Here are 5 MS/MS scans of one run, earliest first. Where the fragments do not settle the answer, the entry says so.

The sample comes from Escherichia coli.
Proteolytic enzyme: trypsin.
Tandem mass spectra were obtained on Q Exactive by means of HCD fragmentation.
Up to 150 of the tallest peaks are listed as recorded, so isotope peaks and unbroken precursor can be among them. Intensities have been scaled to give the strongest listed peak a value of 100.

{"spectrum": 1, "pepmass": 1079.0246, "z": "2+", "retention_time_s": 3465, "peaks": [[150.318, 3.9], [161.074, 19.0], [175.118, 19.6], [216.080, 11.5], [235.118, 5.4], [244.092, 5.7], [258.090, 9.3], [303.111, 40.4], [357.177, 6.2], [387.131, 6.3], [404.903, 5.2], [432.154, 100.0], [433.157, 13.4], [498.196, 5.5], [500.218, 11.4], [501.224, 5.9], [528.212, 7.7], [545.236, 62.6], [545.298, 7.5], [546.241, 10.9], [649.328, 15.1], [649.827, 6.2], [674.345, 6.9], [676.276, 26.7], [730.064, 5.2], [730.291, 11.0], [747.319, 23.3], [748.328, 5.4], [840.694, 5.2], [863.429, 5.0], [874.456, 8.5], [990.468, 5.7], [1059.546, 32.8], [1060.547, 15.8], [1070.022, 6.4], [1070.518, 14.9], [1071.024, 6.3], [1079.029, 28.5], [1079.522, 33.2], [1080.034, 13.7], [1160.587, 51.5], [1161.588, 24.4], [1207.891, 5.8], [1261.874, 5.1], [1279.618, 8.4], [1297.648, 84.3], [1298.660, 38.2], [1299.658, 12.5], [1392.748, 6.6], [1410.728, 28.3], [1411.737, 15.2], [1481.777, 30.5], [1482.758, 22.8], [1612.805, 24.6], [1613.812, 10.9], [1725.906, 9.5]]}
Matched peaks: 175.118 y(1) | 545.298 y(4) | 674.345 y(5) | 874.456 y(7) | 1059.546 y(9) | 1160.587 y(10) | 1297.648 y(11) | 649.328 y(11)++ | 1410.728 y(12) | 1481.777 y(13) | 1612.805 y(14) | 1725.906 y(15) | 303.111 b(2) | 432.154 b(3) | 545.236 b(4) | 676.276 b(5) | 747.319 b(6) | 1279.618 y(11)-H2O | 528.212 b(4)-NH3 | 730.291 b(6)-NH3 | 161.074 a(1) | 1070.022 precursor-H2O++ | 1070.518 precursor-NH3++ | 1079.029 precursor++ | 244.092 int(NE) | 357.177 int(NEL) | 433.157 b(3) isotope | 546.241 b(4) isotope | 649.827 y(11)++ isotope | 748.328 b(6) isotope | 1060.547 y(9) isotope | 1071.024 precursor-NH3++ isotope | 1079.522 precursor++ isotope | 1161.588 y(10) isotope | 1298.660 y(11) isotope | 1299.658 y(11) 2nd isotope | 1411.737 y(12) isotope | 1613.812 y(14) isotope
Proposed peptide: (cam)-MNELMALHTGQSLEQIER
P(correct): 70%
Alternatives: none

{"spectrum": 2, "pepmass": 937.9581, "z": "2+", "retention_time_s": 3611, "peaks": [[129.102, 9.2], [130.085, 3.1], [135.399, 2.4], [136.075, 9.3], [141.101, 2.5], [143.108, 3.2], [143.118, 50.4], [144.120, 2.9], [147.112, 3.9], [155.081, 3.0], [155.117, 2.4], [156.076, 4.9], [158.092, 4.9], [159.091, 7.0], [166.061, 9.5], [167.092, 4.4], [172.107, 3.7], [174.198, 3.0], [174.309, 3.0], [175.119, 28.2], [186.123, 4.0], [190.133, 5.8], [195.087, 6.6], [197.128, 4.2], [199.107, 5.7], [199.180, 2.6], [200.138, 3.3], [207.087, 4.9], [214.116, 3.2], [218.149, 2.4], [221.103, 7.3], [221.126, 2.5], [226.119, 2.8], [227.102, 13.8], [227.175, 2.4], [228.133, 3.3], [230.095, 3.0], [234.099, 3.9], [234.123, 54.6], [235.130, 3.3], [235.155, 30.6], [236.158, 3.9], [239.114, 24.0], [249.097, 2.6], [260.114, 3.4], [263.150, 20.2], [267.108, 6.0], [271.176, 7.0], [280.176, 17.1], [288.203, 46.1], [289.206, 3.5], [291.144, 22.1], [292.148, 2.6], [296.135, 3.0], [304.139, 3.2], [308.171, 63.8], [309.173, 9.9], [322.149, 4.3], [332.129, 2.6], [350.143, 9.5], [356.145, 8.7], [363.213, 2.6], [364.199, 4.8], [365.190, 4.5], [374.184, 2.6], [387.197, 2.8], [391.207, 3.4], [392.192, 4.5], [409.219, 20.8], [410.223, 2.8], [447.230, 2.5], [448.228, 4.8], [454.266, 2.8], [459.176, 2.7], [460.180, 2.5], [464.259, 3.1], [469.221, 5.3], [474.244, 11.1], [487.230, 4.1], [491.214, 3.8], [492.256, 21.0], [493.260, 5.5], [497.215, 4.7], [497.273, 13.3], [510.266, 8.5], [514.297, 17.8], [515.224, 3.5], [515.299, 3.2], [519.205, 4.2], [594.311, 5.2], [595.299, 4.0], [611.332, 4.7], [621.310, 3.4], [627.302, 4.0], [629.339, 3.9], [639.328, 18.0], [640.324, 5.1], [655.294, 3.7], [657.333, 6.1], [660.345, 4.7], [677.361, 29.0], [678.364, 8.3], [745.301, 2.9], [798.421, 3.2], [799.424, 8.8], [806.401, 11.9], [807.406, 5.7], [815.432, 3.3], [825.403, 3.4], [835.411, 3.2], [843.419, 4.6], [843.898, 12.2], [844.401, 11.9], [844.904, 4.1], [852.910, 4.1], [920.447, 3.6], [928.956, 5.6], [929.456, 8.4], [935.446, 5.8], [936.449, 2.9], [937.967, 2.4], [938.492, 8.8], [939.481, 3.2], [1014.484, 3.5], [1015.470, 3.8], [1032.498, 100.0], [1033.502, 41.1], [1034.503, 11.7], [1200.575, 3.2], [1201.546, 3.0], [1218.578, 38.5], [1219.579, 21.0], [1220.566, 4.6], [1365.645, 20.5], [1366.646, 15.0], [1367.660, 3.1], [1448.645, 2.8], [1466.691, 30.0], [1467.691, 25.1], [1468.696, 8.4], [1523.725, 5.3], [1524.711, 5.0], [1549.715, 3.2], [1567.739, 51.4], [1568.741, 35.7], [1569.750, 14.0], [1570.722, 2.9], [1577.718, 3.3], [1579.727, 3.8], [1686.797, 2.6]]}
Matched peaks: 175.119 y(1) | 288.203 y(2) | 514.297 y(4) | 677.361 y(5) | 806.401 y(6) | 935.446 y(7) | 1032.498 y(8) | 1218.578 y(9) | 1365.645 y(10) | 1466.691 y(11) | 1567.739 y(12) | 852.910 y(13)++ | 308.171 b(2) | 409.219 b(3) | 510.266 b(4) | 657.333 b(5) | 843.419 b(6) | 158.092 y(1)-NH3 | 271.176 y(2)-NH3 | 497.273 y(4)-NH3 | 1014.484 y(8)-H2O | 1015.470 y(8)-NH3 | 1200.575 y(9)-H2O | 1201.546 y(9)-NH3 | 1686.797 y(13)-H2O | 843.898 y(13)-H2O++ | 391.207 b(3)-H2O | 492.256 b(4)-H2O | 639.328 b(5)-H2O | 825.403 b(6)-H2O | 143.118 a(1) | 280.176 a(2) | 629.339 a(5) | 928.956 precursor-H2O++ | 199.107 int(PE-CO) | 221.103 int(HT-H2O) | 227.102 int(PE) | 239.114 int(HT) | 356.145 int(PEE) | 487.230 int(HTTF) | 519.205 int(PEEY) | 745.301 int(PEEYPE) | 136.075 imm Y | 159.091 imm W | 144.120 a(1) isotope | 289.206 y(2) isotope | 309.173 b(2) isotope | 410.223 b(3) isotope | 493.260 b(4)-H2O isotope | 515.299 y(4) isotope | 678.364 y(5) isotope | 807.406 y(6) isotope | 844.401 y(13)-H2O++ isotope | 844.904 y(13)-H2O++ 2nd isotope | 929.456 precursor-H2O++ isotope | 936.449 y(7) isotope | 1033.502 y(8) isotope | 1034.503 y(8) 2nd isotope | 1219.579 y(9) isotope | 1366.646 y(10) isotope | 1367.660 y(10) 2nd isotope | 1467.691 y(11) isotope | 1468.696 y(11) 2nd isotope | 1568.741 y(12) isotope | 1569.750 y(12) 2nd isotope
Proposed peptide: (cam)-LHTTFWPEEYPEIR
P(correct): 85%
Alternatives: none
PTMs: carbamidomethylation on the N-terminus | Explained intensity: 69% | Bond coverage: 12 of 13 | Protein's organism: Escherichia coli

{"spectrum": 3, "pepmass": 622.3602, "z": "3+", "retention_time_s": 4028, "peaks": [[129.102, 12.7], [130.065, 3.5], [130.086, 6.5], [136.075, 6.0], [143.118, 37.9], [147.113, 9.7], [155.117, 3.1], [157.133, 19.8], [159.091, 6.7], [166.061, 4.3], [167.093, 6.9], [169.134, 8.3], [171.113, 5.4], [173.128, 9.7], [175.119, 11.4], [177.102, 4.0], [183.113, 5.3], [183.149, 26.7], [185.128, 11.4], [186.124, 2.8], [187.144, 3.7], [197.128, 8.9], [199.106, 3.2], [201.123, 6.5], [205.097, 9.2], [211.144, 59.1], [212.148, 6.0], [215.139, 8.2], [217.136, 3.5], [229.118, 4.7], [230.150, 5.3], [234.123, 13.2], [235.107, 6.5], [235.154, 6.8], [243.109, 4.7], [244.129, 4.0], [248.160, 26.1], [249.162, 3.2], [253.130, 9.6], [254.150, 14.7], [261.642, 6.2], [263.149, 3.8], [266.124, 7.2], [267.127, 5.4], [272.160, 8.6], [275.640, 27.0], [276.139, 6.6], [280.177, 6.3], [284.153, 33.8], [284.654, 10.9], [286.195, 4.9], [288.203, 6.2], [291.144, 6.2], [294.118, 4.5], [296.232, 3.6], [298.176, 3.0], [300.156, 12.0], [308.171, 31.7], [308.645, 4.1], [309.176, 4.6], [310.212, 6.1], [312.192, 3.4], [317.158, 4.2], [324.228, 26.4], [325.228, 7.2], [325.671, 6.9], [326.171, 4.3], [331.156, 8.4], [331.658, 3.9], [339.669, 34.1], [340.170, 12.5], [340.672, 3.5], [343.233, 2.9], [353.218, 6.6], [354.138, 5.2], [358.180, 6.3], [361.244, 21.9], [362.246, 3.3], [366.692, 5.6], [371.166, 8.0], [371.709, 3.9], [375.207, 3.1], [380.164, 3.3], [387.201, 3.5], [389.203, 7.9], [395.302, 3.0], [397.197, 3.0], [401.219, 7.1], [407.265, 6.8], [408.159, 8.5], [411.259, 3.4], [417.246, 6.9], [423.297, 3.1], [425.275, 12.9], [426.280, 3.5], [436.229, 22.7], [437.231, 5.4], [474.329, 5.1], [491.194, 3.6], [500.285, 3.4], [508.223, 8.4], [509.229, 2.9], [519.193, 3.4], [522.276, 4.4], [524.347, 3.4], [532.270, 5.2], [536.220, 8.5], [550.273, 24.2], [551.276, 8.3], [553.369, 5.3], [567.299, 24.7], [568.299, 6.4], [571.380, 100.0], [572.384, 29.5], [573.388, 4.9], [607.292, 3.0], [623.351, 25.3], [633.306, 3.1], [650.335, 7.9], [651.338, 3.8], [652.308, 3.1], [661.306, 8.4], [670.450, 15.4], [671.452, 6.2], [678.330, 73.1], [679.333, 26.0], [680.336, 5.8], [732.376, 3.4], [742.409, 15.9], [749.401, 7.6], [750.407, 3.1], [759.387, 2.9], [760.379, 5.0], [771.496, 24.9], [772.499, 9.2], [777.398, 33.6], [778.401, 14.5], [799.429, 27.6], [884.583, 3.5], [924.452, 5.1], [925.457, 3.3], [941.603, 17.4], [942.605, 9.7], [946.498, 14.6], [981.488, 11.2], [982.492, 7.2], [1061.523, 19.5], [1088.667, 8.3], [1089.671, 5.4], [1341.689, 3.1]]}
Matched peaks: 147.113 y(1) | 248.160 y(2) | 361.244 y(3) | 474.329 y(4) | 571.380 y(5) | 286.195 y(5)++ | 670.450 y(6) | 771.496 y(7) | 884.583 y(8) | 941.603 y(9) | 1088.667 y(10) | 171.113 b(1) | 308.171 b(2) | 436.229 b(3) | 550.273 b(4) | 275.640 b(4)++ | 678.330 b(5) | 339.669 b(5)++ | 777.398 b(6) | 389.203 b(6)++ | 981.488 b(8) | 129.102 y(1)-H2O | 130.086 y(1)-NH3 | 230.150 y(2)-H2O | 343.233 y(3)-H2O | 553.369 y(5)-H2O | 661.306 b(5)-NH3 | 331.156 b(5)-NH3++ | 759.387 b(6)-H2O | 760.379 b(6)-NH3 | 143.118 a(1) | 280.177 a(2) | 522.276 a(4) | 650.335 a(5) | 749.401 a(6) | 169.134 int(VP-CO) | 173.128 int(TV-CO) | 177.102 int(FG-CO) | 183.113 int(TV-H2O) | 183.149 int(PL-CO) | 187.144 int(LT-CO) | 197.128 int(VP) | 201.123 int(TV) | 205.097 int(FG) | 211.144 int(PL) | 215.139 int(LT) | 243.109 int(QN) | 254.150 int(GLT-H2O) | 266.124 int(HQ) | 272.160 int(GLT) | 298.176 int(TVP) | 310.212 int(VPL) | 324.228 int(PLI) | 371.166 int(QNQ) | 380.164 int(HQN) | 411.259 int(LTVP) | 417.246 int(VFGL) | 423.297 int(VPLI) | 425.275 int(PLIT) | 508.223 int(HQNQ) | 212.148 int(PL) isotope | 249.162 y(2) isotope | 276.139 b(4)++ isotope | 309.176 b(2) isotope | 325.228 int(PLI) isotope | 331.658 b(5)-NH3++ isotope | 340.170 b(5)++ isotope | 340.672 b(5)++ 2nd isotope | 362.246 y(3) isotope | 426.280 int(PLIT) isotope | 437.231 b(3) isotope | 509.229 int(HQNQ) isotope | 551.276 b(4) isotope | 572.384 y(5) isotope | 573.388 y(5) 2nd isotope | 651.338 a(5) isotope | 671.452 y(6) isotope | 679.333 b(5) isotope | 680.336 b(5) 2nd isotope | 750.407 a(6) isotope | 772.499 y(7) isotope | 778.401 b(6) isotope | 942.605 y(9) isotope | 982.492 b(8) isotope | 1089.671 y(10) isotope
Proposed peptide: (cam)-LHQNQVFGLTVPLITK
P(correct): 80%
Alternatives: LH(cam)QNQVFGLTVPLITK (10%)
Protein's organism: Escherichia coli

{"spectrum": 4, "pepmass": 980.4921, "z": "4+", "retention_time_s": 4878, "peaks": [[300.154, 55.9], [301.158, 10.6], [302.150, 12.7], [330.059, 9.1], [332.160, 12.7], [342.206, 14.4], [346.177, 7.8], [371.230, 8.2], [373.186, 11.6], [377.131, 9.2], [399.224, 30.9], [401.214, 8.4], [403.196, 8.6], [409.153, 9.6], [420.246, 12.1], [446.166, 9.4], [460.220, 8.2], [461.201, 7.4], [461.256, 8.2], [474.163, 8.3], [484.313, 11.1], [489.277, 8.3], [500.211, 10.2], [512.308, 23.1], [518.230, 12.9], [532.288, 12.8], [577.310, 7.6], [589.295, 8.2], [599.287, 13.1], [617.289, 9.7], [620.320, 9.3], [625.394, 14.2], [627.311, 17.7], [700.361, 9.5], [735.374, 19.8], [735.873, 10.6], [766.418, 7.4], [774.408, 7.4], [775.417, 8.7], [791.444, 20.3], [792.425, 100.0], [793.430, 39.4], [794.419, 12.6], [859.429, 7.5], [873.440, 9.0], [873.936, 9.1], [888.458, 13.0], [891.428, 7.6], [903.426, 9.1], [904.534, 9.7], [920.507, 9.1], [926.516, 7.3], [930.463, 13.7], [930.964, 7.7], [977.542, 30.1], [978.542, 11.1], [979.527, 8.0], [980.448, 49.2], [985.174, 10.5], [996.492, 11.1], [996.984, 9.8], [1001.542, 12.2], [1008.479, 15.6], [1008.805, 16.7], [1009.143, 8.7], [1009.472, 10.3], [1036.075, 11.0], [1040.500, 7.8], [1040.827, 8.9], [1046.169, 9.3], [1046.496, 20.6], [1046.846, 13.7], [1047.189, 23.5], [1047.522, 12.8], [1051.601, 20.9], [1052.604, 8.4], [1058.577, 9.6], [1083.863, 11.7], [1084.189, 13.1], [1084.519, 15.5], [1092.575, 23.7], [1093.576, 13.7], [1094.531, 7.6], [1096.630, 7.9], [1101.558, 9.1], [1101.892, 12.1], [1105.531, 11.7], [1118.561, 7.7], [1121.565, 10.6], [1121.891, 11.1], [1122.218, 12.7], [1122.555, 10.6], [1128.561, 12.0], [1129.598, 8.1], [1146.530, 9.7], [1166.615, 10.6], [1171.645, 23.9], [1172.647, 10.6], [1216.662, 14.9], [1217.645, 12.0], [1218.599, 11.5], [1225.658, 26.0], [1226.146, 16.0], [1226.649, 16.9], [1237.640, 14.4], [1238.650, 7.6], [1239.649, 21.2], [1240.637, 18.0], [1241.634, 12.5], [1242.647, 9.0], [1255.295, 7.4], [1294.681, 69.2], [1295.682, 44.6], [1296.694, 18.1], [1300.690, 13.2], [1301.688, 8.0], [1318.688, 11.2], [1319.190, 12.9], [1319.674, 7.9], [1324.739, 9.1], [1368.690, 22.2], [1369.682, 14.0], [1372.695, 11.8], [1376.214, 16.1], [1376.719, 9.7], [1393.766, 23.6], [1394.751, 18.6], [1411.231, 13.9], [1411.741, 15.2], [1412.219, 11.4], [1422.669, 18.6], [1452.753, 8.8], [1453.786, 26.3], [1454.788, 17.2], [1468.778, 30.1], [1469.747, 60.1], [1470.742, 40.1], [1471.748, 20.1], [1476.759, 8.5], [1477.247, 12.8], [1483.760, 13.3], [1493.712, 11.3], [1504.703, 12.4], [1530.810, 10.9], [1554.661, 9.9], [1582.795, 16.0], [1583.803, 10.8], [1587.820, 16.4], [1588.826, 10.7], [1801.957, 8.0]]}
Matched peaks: 577.310 y(5) | 791.444 y(7) | 904.534 y(8) | 1051.601 y(9) | 1166.615 y(10) | 1237.640 y(11) | 1294.681 y(12) | 1393.766 y(13) | 1530.810 y(14) | 1587.820 y(15) | 794.419 y(15)++ | 1801.957 y(17) | 1036.075 y(20)++ | 1225.658 y(24)++ | 1318.688 y(25)++ | 1411.231 y(27)++ | 1476.759 y(28)++ | 1255.295 y(35)+++ | 302.150 b(3) | 403.196 b(4) | 518.230 b(5) | 617.289 b(6) | 774.408 y(7)-NH3 | 1216.662 y(24)-H2O++ | 500.211 b(5)-H2O | 599.287 b(6)-H2O | 589.295 a(6) | 346.177 int(PFT) | 371.230 int(GVLT) | 461.201 int(PFTD) | 775.417 y(7)-NH3 isotope | 1052.604 y(9) isotope | 1238.650 y(11) isotope | 1295.682 y(12) isotope | 1296.694 y(12) 2nd isotope | 1319.190 y(25)++ isotope | 1411.741 y(27)++ isotope | 1588.826 y(15) isotope
Proposed peptide: GPFTDVYSVMANWGANHGVLTIGHVGADFITLASMLR at M+1
P(correct): 98%
Alternatives: none
PTMs: none | Explained intensity: 24% | Bond coverage: 21 of 36 | Protein's organism: Escherichia coli

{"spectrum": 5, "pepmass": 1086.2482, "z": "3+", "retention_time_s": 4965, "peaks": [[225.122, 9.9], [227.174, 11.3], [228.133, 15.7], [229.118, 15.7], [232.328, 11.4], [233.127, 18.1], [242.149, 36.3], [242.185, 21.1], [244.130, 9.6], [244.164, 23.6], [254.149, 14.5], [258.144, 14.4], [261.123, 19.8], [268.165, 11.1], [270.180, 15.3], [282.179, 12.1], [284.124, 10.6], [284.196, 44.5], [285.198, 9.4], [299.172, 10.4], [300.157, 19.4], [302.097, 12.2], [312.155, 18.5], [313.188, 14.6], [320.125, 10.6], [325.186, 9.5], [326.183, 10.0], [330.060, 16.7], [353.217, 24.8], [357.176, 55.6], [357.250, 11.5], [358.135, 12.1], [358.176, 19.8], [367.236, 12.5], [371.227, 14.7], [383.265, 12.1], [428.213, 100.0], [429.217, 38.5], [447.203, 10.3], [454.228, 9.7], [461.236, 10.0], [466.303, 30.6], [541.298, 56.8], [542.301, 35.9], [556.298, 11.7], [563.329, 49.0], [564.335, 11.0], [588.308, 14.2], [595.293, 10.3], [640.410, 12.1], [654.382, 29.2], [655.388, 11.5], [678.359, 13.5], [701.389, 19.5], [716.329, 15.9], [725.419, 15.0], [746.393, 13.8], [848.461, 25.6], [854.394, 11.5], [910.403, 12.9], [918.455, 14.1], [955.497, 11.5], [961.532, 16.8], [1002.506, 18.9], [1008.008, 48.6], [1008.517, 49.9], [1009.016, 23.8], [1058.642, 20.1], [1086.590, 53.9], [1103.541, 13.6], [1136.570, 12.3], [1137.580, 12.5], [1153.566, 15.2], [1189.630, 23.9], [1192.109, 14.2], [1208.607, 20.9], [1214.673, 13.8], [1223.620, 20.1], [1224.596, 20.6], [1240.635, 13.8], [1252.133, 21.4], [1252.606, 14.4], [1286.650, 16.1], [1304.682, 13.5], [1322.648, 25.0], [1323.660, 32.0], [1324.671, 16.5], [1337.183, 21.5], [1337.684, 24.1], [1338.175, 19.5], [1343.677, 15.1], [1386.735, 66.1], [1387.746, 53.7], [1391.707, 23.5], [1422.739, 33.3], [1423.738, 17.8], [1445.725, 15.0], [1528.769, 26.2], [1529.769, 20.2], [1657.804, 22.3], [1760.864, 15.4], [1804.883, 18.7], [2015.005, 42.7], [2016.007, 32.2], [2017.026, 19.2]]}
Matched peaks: 563.329 y(4) | 678.359 y(5) | 848.461 y(7) | 961.532 y(8) | 1304.682 y(11) | 1391.707 y(12) | 1528.769 y(13) | 1657.804 y(14) | 1804.883 y(15) | 2015.005 y(17) | 1008.008 y(17)++ | 1136.570 y(20)++ | 1208.607 y(22)++ | 1252.133 y(23)++ | 1337.183 y(25)++ | 1386.735 y(26)++ | 284.196 b(3) | 383.265 b(4) | 640.410 b(7) | 1286.650 y(11)-H2O | 466.303 b(5)-H2O | 258.144 int(TVG) | 268.165 int(GLP) | 270.180 int(VGL) | 371.227 int(TVGL) | 285.198 b(3) isotope | 564.335 y(4) isotope | 1008.517 y(17)++ isotope | 1009.016 y(17)++ 2nd isotope | 1337.684 y(25)++ isotope | 1338.175 y(25)++ 2nd isotope | 1529.769 y(13) isotope | 2016.007 y(17) isotope | 2017.026 y(17) 2nd isotope
Proposed peptide: AVLVTVGLSSGSGLPLFEHSDVEIAVDFLQR at M+1
P(correct): 99%
Alternatives: none
PTMs: none | Explained intensity: 37% | Bond coverage: 18 of 30 | Protein's organism: Escherichia coli